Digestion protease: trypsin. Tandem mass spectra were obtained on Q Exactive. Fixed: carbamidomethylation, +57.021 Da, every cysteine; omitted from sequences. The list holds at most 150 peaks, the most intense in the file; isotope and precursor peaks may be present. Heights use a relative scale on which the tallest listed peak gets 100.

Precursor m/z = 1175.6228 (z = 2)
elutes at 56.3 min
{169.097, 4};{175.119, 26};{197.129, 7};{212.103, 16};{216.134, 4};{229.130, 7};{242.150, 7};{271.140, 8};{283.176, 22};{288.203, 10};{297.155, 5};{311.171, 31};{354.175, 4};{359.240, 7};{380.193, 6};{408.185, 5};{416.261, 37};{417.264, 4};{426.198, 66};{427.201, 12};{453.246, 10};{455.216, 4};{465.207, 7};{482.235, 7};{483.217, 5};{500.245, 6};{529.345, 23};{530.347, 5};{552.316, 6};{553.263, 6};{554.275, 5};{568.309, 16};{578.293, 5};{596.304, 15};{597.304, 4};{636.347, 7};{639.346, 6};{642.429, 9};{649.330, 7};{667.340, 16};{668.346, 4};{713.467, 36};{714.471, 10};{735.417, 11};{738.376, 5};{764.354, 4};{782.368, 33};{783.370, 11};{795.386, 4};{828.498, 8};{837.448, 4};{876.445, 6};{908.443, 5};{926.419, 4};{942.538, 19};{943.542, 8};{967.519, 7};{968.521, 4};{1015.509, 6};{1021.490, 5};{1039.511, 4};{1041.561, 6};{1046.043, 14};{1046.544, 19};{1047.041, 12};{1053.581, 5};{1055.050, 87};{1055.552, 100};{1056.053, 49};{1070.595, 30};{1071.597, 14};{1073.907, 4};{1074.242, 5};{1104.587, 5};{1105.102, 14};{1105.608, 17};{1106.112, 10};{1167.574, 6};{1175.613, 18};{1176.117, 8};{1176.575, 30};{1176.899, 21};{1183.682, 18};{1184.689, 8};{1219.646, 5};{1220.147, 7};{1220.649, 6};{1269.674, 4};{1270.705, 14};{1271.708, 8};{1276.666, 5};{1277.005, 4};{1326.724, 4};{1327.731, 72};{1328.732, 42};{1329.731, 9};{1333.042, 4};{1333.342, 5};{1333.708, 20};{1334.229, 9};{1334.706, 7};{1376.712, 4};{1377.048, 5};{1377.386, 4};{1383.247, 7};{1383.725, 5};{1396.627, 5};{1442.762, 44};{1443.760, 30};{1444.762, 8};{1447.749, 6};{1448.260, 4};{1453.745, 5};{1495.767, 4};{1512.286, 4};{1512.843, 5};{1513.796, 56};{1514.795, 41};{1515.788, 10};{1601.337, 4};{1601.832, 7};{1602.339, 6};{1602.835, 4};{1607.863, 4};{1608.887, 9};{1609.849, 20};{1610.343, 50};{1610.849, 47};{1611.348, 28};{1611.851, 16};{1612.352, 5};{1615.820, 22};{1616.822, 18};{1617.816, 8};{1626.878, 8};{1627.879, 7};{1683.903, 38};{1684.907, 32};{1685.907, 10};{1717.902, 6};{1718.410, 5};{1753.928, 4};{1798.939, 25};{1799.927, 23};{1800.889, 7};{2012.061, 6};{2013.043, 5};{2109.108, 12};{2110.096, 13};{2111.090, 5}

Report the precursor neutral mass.
The m/z less the proton mass (1.00728), all multiplied by 2, is 2349.231 Da.

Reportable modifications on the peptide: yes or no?
No, nothing to report.

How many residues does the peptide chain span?
Peptide length = 25 residues.

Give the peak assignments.
175.119 y_1+ +R
288.203 y_2+ +I
359.240 y_3+ +A
416.261 y_4+ +G
529.345 y_5+ +L
642.429 y_6+ +L
713.467 y_7+ +A
828.498 y_8+ +D
942.538 y_9+ +N
1070.595 y_10+ +Q
1183.682 y_11+ +I
1270.705 y_12+ +S
1327.731 y_13+ +G
1442.762 y_14+ +D
1513.796 y_15+ +A
1626.878 y_16+ +L
1683.903 y_17+ +G
1798.939 y_18+ +D
2012.061 y_21+ +GGV
2109.108 y_22+ +P
1055.050 y_22++
1104.587 y_23++ +V
242.150 b_3+ +AAV
453.246 b_6+ +PGG
552.316 b_7+ +V
667.340 b_8+ +D
837.448 b_10+ +GL
1167.574 b_14+
1609.849 y_16-NH3+
1046.043 y_22-H2O++
649.330 b_8-H2O+
639.346 a_8+
197.129 internal VP
212.103 internal PGG
311.171 internal VPGG
426.198 internal PGGVD
483.217 internal PGGVDG
417.264 y_4+ isotope
427.201 internal PGGVD isotope
530.347 y_5+ isotope
668.346 b_8+ isotope
714.471 y_7+ isotope
943.542 y_9+ isotope
1046.544 y_22-H2O++ isotope
1047.041 y_22-H2O++ 2nd isotope
1055.552 y_22++ isotope
1056.053 y_22++ 2nd isotope
1071.597 y_10+ isotope
1184.689 y_11+ isotope
1271.708 y_12+ isotope
1328.732 y_13+ isotope
1329.731 y_13+ 2nd isotope
1443.760 y_14+ isotope
1444.762 y_14+ 2nd isotope
1514.795 y_15+ isotope
1515.788 y_15+ 2nd isotope
1627.879 y_16+ isotope
1684.907 y_17+ isotope
1685.907 y_17+ 2nd isotope
2110.096 y_22+ isotope
2111.090 y_22+ 2nd isotope

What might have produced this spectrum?
AAVPGGVDGLADGSIQNDALLGAIR, 0.99
Likely co-fragmented peptide: GITNLHVPSDIIVDASMPAMIR/2 at m/z 1175.62, with b_6+ 636.347, b_7+ 735.417, y_8+ 876.445, y_15+ 1615.820